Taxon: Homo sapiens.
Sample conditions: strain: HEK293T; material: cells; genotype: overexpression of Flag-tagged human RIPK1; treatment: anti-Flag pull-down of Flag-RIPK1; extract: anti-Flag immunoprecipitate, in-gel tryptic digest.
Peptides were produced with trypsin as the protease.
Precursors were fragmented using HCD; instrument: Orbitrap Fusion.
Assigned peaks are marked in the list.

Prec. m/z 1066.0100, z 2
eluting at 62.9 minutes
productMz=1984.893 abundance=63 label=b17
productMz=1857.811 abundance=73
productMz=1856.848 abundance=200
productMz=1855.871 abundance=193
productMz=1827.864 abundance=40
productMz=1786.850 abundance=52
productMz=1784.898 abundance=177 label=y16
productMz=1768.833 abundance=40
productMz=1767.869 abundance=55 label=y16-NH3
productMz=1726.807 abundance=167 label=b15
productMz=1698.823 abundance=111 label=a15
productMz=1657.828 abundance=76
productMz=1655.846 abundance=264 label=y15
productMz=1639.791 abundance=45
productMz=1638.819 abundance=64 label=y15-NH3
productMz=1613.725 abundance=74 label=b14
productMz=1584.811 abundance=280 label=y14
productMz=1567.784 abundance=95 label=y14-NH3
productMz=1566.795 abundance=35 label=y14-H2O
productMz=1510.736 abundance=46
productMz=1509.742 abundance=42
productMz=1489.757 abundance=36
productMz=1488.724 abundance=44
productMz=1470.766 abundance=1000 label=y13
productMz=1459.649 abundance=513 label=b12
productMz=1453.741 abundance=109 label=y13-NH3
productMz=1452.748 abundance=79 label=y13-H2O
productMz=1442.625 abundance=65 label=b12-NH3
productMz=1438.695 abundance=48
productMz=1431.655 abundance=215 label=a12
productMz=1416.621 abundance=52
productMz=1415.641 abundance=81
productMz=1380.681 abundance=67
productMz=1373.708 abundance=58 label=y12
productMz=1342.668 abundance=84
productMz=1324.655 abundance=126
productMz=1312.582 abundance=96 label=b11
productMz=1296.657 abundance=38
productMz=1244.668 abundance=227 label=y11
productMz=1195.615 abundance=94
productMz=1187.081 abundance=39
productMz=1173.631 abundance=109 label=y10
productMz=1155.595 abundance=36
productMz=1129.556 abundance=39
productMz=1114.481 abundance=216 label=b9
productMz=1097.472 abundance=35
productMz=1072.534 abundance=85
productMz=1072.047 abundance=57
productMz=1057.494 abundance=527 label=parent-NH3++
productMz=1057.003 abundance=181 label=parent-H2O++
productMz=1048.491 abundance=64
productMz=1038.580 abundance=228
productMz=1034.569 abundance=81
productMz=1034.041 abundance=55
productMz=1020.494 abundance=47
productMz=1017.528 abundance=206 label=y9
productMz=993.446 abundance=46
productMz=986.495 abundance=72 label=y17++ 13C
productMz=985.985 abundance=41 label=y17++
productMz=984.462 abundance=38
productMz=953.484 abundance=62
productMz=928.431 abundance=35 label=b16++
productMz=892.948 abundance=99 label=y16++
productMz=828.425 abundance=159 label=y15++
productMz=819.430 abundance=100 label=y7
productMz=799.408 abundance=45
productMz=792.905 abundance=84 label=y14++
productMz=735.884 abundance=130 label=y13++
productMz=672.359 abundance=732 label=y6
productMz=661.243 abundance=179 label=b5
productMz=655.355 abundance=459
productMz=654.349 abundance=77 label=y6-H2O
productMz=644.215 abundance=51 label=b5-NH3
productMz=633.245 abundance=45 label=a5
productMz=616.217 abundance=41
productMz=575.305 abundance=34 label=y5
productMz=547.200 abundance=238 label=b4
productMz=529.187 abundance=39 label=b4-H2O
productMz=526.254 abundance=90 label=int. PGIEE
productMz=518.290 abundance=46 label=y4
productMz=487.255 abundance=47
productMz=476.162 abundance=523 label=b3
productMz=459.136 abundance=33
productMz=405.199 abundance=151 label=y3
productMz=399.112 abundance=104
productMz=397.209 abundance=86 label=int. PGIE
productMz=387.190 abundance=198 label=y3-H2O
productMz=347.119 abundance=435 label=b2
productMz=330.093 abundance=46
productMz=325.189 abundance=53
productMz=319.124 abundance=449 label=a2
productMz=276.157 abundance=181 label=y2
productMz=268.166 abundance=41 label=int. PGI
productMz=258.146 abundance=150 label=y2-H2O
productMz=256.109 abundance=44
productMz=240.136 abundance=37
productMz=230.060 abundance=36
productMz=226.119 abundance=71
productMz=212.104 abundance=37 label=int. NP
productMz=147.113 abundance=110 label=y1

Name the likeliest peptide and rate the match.
* C[Carbamidomethyl]WEANPEARPTFPGIEEK | 0.99

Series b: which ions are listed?
b2, b3, b4, b5, b9, b11, b12, b14, b15, b16 and b17.

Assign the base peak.
mz=1470.766; ion=y13; description=the last 13 residues (PEARPTFPGIEEK), charge 1+

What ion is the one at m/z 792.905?
That's y14++ at m/z 792.905, in other words the last 14 residues (NPEARPTFPGIEEK), charge 2+.

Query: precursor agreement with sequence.
Computed m/z 1065.9993, giving +10.0 ppm error.